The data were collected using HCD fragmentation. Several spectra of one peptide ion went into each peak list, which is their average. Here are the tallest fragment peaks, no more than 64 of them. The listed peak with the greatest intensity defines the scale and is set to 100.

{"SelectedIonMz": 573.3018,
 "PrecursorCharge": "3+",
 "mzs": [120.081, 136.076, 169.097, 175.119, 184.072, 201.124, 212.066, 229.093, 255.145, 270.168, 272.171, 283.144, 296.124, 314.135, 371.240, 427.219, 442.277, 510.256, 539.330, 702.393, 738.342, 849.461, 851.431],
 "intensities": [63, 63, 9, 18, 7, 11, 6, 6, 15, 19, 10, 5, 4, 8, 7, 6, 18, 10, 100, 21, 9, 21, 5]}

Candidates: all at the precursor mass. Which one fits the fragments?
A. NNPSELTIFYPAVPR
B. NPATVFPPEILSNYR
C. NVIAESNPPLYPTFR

A

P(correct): 99%
Fragment matches: 120.081: immonium F, 136.076: immonium Y, 169.097: int(PA), 175.119: y1, 212.066: b2-NH3, 229.093: b2, 255.145: y2-NH3, 270.168: y5²⁺, 272.171: y2, 296.124: int(PSE-H2O), 314.135: int(PSE), 371.240: y3, 427.219: int(PSEL), 442.277: y4, 539.330: y5, 702.393: y6, 738.342: b7-H2O, 849.461: y7, 851.431: b8-H2O